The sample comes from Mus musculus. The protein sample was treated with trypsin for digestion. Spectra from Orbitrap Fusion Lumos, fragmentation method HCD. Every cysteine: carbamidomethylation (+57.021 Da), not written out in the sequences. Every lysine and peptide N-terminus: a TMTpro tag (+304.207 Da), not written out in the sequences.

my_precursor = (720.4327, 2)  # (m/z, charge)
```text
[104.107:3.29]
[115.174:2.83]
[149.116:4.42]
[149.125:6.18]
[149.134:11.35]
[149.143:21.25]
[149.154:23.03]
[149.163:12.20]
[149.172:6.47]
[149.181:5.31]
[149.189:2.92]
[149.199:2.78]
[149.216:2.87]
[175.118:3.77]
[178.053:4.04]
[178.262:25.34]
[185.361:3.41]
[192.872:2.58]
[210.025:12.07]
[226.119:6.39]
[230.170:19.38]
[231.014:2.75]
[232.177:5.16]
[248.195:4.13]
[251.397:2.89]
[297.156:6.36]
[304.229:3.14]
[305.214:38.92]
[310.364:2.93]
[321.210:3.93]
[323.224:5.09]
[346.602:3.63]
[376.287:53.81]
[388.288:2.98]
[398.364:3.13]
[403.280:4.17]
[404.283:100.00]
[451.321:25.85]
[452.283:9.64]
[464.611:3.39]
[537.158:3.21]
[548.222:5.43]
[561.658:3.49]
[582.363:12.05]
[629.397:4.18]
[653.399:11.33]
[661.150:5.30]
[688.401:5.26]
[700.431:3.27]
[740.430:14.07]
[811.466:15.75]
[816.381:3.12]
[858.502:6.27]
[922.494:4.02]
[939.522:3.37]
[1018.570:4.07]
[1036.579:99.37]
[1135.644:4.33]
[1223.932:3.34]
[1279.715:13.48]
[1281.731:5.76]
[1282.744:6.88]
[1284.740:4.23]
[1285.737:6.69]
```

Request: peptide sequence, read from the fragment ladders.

The precursor has m/z 720.4327 and charge 2+, which gives a neutral mass of 1438.851 Da.

Starting from water plus a proton (19.018), the y series reads from the C-terminus:
y1 451.321: +432.303 = K(+304.21)
y2 582.363: +131.042 = M
y3 653.399: +71.036 = A
y4 740.430: +87.031 = S
y5 811.466: +71.036 = A
y6 939.522: +128.056 = Q
y7 1036.579: +97.057 = P
Last y -> MH+ (whole peptide): 403.28 = V with the terminal +304.21

Beginning at a proton (1.007), read the b ions from the N-terminus:
b1 404.283: +403.276 = V with the terminal +304.21
b3 629.397: +225.114 = a gap that fits P + Q (order open)
b4 700.431: +71.034 = A
b6 858.502: +158.071 = a gap that fits A + S, or G + T (order open)
Step from the final b ion to the whole peptide (MH+ - H2O): 563.35 = a gap that fits K(+304.21) + M (order open)

The assignment is VPQASAMK, and calculation gives its mass as 1438.846 Da.

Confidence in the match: almost certain, 99%
Matched peaks:
404.283,b1
1036.579,y7
376.287,a1
305.214,intact tag
451.321,y1
811.466,y5
740.430,y4
582.363,y2
653.399,y3
226.119,internal PQ
297.156,internal PQA
858.502,b6
629.397,b3
1018.570,y7-H2O
922.494,y6-NH3
939.522,y6
700.431,b4